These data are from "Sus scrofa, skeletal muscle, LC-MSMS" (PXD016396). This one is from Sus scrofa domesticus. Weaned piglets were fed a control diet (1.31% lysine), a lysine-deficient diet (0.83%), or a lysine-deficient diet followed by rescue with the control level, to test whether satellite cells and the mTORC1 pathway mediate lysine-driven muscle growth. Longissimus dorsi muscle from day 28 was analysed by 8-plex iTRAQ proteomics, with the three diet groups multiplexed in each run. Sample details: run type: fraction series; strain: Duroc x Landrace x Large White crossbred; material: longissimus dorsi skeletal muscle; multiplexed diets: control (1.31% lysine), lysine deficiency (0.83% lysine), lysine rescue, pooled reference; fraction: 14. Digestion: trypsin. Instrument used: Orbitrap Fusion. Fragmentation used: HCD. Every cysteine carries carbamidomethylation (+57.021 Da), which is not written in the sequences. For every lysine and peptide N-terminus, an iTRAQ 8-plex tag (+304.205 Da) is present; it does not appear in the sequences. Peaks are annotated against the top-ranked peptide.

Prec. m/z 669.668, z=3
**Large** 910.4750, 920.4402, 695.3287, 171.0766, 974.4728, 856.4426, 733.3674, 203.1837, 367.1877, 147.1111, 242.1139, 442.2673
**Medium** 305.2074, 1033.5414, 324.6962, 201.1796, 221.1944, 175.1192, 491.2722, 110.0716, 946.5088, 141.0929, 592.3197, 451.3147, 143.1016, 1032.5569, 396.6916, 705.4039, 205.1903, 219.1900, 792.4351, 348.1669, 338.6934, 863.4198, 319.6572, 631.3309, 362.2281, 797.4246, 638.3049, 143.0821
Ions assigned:
175.12 y1 +R
733.37 y7
367.19 y7++
974.47 y10 +P(ox)GA
362.23 b1 +G
491.27 b2 +E
638.30 b3 +M(ox)
695.33 b4 +G
863.42 b6 +PA
920.44 b7 +G
1033.54 b8 +I
797.42 y9-CH4SO
910.48 y10-CH4SO
631.33 b4-CH4SO
856.44 b7-CH4SO
242.11 int(P(ox)GA)
Candidate: GEM(ox)GPAGIP(ox)GAP(ox)GLM(ox)GAR
Confidence: possible
Alternative assignments: nothing close
Measured neutral mass: 2005.982 Da